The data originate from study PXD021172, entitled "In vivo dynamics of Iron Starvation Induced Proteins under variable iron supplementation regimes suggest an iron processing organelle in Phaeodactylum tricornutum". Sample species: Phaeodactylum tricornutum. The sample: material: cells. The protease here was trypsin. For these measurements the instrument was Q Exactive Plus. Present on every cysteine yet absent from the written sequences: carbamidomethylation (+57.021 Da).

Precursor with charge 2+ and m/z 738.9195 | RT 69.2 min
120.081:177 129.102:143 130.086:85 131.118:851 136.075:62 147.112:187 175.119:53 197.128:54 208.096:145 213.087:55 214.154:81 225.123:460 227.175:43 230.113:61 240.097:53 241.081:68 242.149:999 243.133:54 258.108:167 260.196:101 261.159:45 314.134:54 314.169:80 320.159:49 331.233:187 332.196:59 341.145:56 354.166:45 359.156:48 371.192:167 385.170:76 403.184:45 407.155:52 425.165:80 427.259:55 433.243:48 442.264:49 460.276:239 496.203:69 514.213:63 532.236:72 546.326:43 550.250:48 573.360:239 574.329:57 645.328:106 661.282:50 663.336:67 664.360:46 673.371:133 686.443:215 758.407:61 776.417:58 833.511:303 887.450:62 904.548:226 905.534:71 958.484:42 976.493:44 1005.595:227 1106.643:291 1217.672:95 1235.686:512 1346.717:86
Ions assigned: immonium F = 120.081, y1-H2O = 129.102, y1-NH3 = 130.086, y1 = 147.112, a2 = 214.154, b2-NH3 = 225.123, internal LL = 227.175, internal QE-CO = 230.113, internal QE-H2O = 240.097, b2 = 242.149, internal LE = 243.133, internal QE = 258.108, y2 = 260.196, internal FL = 261.159, internal LEA = 314.169, internal TAF = 320.159, y3 = 331.233, internal AFL = 332.196, internal QET-H2O = 341.145, b3-NH3 = 354.166, internal QET = 359.156, b3 = 371.192, internal ETTA = 403.184, internal TAFL = 433.243, y4-H2O = 442.264, y4 = 460.276, y5 = 573.360, y12-H2O++ = 673.371, y6 = 686.443, y7 = 833.511, b8-NH3 = 887.450, y8 = 904.548, y9 = 1005.595, y10 = 1106.643, y11-H2O = 1217.672, y11 = 1235.686, y12-NH3 = 1346.717
Leading candidate: LQETTAFLLEALK
Est. probability: 99%
PTMs: none
Share of listed intensity explained: 71%
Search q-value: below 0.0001
Protein: Clathrin heavy chain (CHC, B7G4Y3)
Position in protein: 546-558
Order not fixed by the main ion series: L1-Q2